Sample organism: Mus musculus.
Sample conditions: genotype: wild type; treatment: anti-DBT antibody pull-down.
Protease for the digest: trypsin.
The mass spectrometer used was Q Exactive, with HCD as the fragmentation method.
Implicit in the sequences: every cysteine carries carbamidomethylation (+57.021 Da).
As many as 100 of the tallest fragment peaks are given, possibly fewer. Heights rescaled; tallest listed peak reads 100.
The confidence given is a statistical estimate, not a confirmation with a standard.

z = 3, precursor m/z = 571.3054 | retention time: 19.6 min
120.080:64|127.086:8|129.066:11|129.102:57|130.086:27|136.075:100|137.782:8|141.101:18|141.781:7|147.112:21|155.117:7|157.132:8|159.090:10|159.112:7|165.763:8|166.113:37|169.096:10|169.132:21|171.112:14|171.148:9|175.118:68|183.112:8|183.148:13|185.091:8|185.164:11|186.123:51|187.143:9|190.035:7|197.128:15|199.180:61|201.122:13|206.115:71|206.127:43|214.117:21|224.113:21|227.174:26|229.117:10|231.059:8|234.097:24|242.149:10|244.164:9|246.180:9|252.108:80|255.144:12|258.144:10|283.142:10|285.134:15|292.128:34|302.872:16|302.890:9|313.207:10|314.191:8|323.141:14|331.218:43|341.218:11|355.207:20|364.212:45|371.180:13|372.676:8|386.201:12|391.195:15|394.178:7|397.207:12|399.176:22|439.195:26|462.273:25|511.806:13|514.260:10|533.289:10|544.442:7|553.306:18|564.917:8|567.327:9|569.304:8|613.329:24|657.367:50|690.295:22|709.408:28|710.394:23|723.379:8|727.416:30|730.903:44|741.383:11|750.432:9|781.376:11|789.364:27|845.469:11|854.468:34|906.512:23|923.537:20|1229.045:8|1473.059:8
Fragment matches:
175.118,y1
331.218,y2
166.113,y2^2
727.416,y6
364.212,y6^2
923.537,y8
462.273,y8^2
511.806,y9^2
657.367,y11^2
730.903,y12^2
533.289,y13^3
252.108,b3
399.176,b4
690.295,b6
789.364,b7
313.207,y2-18
314.191,y2-17
709.408,y6-18
710.394,y6-17
355.207,y6-18^2
906.512,y8-17
567.327,y10-17^2
234.097,b3-18
224.113,a3
371.180,a4
169.132,int(VP-28)
197.128,int(VP)
285.134,int(HF)
292.128,int(YQ)
391.195,int(YQV)
397.207,int(PLAD)
439.195,int(FYQ)
553.306,int(PLADR)
120.080,imm. F
136.075,imm. Y
Candidate: GGHFYQVPVPLADRR, 0.99
Monoisotopic mass: 1710.8954 Da
Mass error: -0.6 ppm
Bond coverage: 8 of 14
Measured neutral mass: 1710.894 Da
Residues whose order the peaks leave open: Y5-Q6, P8-V9, P10-D13